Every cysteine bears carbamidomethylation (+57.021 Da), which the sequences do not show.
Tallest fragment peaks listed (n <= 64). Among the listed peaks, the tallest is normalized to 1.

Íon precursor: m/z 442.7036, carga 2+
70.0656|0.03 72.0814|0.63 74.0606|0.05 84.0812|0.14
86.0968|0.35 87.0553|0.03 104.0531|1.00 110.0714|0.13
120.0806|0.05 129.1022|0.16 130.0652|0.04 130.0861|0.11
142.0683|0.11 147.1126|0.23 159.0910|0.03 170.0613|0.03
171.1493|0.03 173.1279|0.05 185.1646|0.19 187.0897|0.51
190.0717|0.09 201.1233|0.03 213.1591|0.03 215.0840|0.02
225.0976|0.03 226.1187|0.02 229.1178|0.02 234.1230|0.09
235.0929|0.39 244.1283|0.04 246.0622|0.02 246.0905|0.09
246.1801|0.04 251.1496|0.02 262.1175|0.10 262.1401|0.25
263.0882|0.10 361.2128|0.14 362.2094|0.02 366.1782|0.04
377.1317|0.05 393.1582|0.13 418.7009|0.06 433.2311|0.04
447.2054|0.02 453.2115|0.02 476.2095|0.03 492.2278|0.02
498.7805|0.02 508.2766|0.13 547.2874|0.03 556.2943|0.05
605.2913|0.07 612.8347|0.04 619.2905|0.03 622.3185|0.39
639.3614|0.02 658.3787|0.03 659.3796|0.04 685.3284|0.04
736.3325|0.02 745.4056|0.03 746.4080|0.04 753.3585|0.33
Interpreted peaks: 72.0814 = V immonium, 84.0812 = K-NH3 immonium, 87.0553 = N immonium, 104.0531 = M immonium, 120.0806 = F immonium, 129.1022 = y1-H2O, 130.0861 = y1-NH3, 147.1126 = y1, 234.1230 = int NF-CO, 235.0929 = a2, 244.1283 = y2-H2O, 246.0905 = int MN, 262.1175 = int NF, 262.1401 = y2, 263.0882 = b2, 377.1317 = b3, 393.1582 = int MNF, 492.2278 = int MNFV, 508.2766 = y4, 605.2913 = y5-NH3, 622.3185 = y5, 736.3325 = y6-NH3, 753.3585 = y6
Assignment: MMNFVDK
Assignment confidence: 99%
PTMs: none | Chemical formula: C38H61N9O11S2 | Calculated mass: 883.3932 Da | Mass error: -0.6 ppm | Bond coverage: 5 of 6 | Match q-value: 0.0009 | Observed mass: 883.393 Da

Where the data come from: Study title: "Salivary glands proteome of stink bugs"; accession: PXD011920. The sample: material: salivary glands (mature females); extract: soluble protein, trypsin digest. The proteins underwent trypsin digestion. Measured on Q Exactive Plus.